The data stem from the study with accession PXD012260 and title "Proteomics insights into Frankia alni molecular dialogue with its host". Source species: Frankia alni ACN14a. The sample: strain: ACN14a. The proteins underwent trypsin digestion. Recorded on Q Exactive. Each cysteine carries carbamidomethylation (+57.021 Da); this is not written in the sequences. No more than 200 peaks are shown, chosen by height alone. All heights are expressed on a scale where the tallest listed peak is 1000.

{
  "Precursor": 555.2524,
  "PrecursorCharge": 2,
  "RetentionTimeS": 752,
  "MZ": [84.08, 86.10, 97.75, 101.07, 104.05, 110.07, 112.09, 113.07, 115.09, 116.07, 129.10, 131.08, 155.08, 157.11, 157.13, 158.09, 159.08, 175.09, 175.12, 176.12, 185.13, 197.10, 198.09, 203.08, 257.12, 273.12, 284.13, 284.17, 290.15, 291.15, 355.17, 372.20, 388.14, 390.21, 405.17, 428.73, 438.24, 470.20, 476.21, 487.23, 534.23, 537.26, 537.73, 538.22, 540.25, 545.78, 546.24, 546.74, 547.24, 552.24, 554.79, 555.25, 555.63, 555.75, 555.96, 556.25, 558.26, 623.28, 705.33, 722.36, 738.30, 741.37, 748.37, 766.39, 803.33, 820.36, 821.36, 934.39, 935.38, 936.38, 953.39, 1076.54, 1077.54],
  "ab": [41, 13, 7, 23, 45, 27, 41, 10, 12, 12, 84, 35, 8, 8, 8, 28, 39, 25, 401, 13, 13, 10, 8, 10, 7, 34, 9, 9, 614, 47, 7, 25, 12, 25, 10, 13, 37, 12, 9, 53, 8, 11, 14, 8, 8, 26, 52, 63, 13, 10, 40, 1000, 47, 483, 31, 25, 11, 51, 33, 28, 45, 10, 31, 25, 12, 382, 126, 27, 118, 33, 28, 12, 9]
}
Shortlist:
- ASGRDAFDDR: high
Mods: none; Precursor mass error: +0.4 ppm; Bond coverage: 7 of 9; Protein: Uncharacterized protein (FRAAL6767, Q0RAZ8); Organism: Frankia alni; Order taken from the database: A1-S2, G3-R4
Fragment ions: 175.12 y1, 290.15 y2, 405.17 y3, 552.24 y4, 623.28 y5, 738.30 y6, 476.21 y8(2+), 159.08 b2, 372.20 b4, 487.23 b5, 558.26 b6, 705.33 b7, 820.36 b8, 935.38 b9, 157.11 y1-H2O, 158.09 y1-NH3, 273.12 y2-NH3, 388.14 y3-NH3, 534.23 y4-H2O, 934.39 y8-NH3, 198.09 b3-H2O, 355.17 b4-NH3, 470.20 b5-NH3, 540.25 b6-H2O, 803.33 b8-NH3, 131.08 a2, 546.24 p-H2O(2+), 546.74 p-NH3(2+), 555.25 p(2+), 112.09 imm R-NH3, 176.12 y1+i, 291.15 y2+i, 555.75 p(2+)+i, 556.25 p(2+)+2i, 821.36 b8+i